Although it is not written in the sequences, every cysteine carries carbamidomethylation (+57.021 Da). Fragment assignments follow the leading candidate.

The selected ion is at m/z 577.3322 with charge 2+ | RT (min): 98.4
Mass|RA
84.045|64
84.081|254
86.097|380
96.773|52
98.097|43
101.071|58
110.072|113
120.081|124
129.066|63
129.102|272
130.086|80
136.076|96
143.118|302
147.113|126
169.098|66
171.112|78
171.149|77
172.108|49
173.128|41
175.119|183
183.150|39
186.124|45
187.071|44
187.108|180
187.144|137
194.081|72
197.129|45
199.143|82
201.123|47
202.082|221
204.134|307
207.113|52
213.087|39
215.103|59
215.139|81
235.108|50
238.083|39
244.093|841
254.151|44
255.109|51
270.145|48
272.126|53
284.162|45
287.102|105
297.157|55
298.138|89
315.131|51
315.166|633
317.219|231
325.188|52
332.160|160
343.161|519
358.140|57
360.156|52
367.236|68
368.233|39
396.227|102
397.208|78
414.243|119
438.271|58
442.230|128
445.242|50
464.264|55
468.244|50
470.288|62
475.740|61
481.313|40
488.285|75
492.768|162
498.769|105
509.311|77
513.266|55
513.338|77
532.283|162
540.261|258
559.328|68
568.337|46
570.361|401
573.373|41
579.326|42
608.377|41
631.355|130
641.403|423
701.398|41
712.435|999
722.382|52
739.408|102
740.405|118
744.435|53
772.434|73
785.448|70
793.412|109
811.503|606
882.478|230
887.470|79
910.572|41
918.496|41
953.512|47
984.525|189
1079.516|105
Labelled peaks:
147.11 → y1 +K
204.13 → y2 +G
317.22 → y3 +L
513.34 → y5 +PV
570.36 → y6 +G
641.40 → y7 +A
712.44 → y8 +A
811.50 → y9 +V
910.57 → y10 +V
129.07 → b2 +AG
244.09 → b3 +D
343.16 → b4 +V
442.23 → b5 +V
513.27 → b6 +A
129.10 → y1-H2O
130.09 → y1-NH3
186.12 → y2-H2O
187.11 → y2-NH3
101.07 → a2
315.17 → a4
143.12 → internal-VA-CO
171.11 → internal-VA
171.15 → internal-VV-CO
197.13 → internal-PV
199.14 → internal-VV
215.10 → internal-DV
254.15 → internal-GPV
272.13 → internal-GDV
297.16 → internal-AAGP
325.19 → internal-AGPV
367.24 → internal-GPVL
84.08 → imm. K-NH3
86.10 → imm. L/I
Possible sequences: {"AGDVVAAGPVLGK": 0.99}
Modified residues: none
Chemical formula: C51H88N14O16
Monoisotopic mass: 1152.6503 Da
Share of listed intensity explained: 58%
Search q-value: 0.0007
Precursor neutral mass: 1152.650 Da
Order taken from the database: A1-G2, P9-V10

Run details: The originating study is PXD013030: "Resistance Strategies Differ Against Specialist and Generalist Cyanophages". Recorded for this sample: organism: Synechococcus; treatment: cyanophage infection. Digestion of the proteins employed trypsin. Acquisition: HCD on Q Exactive.